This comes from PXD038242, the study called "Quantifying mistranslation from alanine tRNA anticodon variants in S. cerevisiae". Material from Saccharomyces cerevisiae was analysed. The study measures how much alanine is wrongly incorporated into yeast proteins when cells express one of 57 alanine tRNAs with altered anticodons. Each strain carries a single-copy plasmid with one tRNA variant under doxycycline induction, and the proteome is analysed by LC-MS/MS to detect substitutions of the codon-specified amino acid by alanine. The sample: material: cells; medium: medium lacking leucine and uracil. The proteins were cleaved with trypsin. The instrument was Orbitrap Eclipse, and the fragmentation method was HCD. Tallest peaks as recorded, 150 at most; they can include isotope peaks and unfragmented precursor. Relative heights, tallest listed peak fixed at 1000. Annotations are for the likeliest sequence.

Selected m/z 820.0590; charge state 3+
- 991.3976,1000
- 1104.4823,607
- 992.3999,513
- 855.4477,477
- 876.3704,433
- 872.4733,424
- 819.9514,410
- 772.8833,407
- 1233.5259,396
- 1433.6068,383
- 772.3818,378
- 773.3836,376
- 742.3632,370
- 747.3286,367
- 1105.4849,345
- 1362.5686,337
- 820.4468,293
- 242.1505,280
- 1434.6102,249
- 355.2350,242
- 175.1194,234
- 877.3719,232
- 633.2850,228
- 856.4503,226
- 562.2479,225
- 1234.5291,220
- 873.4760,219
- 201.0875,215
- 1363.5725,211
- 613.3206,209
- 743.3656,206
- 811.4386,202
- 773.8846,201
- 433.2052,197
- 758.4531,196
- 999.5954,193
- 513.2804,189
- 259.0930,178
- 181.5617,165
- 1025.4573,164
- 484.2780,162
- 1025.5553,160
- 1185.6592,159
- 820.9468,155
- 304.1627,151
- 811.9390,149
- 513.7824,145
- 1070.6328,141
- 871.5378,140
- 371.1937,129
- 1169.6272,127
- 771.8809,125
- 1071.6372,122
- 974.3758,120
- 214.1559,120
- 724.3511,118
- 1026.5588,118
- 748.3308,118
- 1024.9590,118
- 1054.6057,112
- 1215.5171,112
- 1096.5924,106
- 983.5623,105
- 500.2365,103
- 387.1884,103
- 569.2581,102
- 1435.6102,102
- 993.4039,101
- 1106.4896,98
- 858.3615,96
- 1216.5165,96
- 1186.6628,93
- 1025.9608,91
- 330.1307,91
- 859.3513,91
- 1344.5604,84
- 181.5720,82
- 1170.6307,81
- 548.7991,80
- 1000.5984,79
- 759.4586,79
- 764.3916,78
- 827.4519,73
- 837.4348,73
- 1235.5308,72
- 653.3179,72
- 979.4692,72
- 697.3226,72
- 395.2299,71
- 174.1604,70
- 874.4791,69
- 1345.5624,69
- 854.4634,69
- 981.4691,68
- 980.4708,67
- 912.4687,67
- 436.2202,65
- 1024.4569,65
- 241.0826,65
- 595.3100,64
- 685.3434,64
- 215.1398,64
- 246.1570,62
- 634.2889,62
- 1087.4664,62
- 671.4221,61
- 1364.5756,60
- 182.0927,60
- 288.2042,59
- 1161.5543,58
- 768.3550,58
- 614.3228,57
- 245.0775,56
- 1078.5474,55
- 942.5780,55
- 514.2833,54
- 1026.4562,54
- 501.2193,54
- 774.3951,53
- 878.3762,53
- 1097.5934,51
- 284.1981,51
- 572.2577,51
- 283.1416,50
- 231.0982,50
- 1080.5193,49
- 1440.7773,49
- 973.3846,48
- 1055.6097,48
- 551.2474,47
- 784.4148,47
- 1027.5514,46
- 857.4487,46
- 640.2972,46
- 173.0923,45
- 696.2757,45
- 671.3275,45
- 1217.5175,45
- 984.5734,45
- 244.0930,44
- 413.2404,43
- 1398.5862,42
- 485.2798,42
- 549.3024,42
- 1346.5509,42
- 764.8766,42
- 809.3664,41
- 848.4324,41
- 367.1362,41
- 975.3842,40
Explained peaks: y1 +R (175.1194), y2 +E (304.1627), y3 +E (433.2052), y4 +E (562.2479), y5 +A (633.2850), y6 +N (747.3286), y7 +E (876.3704), y8 +D (991.3976), y9 +L (1104.4823), y10 +E (1233.5259), y11 +E (1362.5686), y12 +A (1433.6068), b2 +K[Acetyl]A (242.1505), b3 +I (355.2350), b4 +E (484.2780), b5 +E (613.3206), b6 +E (742.3632), b7 +L (855.4477), b8 +K[Acetyl] (1025.5553), b8++ (513.2804), b9 +A (1096.5924), b9++ (548.7991), y7-H2O (858.3615), y7-NH3 (859.3513), y8-H2O (973.3846), y8-NH3 (974.3758), y9-NH3 (1087.4664), y10-H2O (1215.5171), y11-H2O (1344.5604), b5-H2O (595.3100), b6-H2O (724.3511), b7-H2O (837.4348), a2 (214.1559), a7 (827.4519), int. AE-CO (173.0923), int. AE (201.0875), int. EE-CO (231.0982), int. EE-H2O (241.0826), int. EN (244.0930), int. DE (245.0775), int. EE (259.0930), int. LK[Acetyl] (284.1981), int. AEE (330.1307), int. K[Acetyl]AE (371.1937), int. ELK[Acetyl]-H2O (395.2299), int. ELK[Acetyl] (413.2404), int. K[Acetyl]AEE (500.2365), int. IEEE (501.2193), b4 isotope (485.2798), b8++ isotope (513.7824), b8++ 2nd isotope (514.2833), b9++ isotope (549.3024), b5 isotope (614.3228), y5 isotope (634.2889), b6 isotope (743.3656), y6 isotope (748.3308), b7 isotope (856.4503), b7 2nd isotope (857.4487), y7 isotope (877.3719), y7 2nd isotope (878.3762), y8-NH3 isotope (975.3842), y8 isotope (992.3999), y8 2nd isotope (993.4039), b8 isotope (1026.5588), b9 isotope (1097.5934), y9 isotope (1105.4849), y9 2nd isotope (1106.4896), y10-H2O isotope (1216.5165), y10-H2O 2nd isotope (1217.5175), y10 isotope (1234.5291), y10 2nd isotope (1235.5308), y11-H2O isotope (1345.5624), y11 isotope (1363.5725), y11 2nd isotope (1364.5756), y12 isotope (1434.6102), y12 2nd isotope (1435.6102)
Top hit: K[Acetyl]AIEEELK[Acetyl]AEELDENAEEER
Confidence: very likely, 85%
Elemental formula: C102H164N26O44 | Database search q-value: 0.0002 | Protein match: ATP-dependent rRNA helicase SPB4 (SPB4, P25808) | Measured neutral mass: 2457.155 Da | Order not fixed by the main ion series: K1-A2